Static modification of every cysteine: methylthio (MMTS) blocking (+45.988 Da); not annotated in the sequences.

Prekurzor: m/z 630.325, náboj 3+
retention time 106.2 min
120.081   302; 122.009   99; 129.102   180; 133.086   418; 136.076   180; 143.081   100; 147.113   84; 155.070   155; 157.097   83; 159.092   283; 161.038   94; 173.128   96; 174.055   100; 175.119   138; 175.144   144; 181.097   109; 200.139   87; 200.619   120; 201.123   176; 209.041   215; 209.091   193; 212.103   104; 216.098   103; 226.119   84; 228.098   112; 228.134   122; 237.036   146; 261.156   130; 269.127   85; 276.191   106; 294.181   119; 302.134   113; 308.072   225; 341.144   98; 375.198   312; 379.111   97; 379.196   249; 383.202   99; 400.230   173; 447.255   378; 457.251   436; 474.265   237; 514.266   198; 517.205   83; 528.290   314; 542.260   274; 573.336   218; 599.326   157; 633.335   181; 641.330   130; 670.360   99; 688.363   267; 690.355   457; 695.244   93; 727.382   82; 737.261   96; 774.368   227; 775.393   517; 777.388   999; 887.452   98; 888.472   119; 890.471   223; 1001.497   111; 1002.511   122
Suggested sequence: EPLGYVDINLSDVVNNK
Conf.: high, 99%
PTMs: none
Calculated monoisotopic mass: 1887.9578 Da
Explained intensity: 32%
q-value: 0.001
Stretches of unproven order: E1-D7
Fragment matches: 129.102: y1-H2O; 136.076: imm Y; 147.113: y1; 209.091: b2-H2O; 261.156: y2; 302.134: int SDV; 375.198: y3; 379.196: b4-H2O; 474.265: y4; 542.260: b5-H2O; 573.336: y5; 641.330: b6-H2O; 670.360: y6-H2O; 688.363: y6; 774.368: b7; 775.393: y7; 887.452: b8; 888.472: y8; 1001.497: b9; 1002.511: y9

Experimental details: The sample analysed here came from Marchantia polymorpha. The protein sample was treated with trypsin for digestion. MS2 spectra: HCD, acquired on Orbitrap Exploris 480.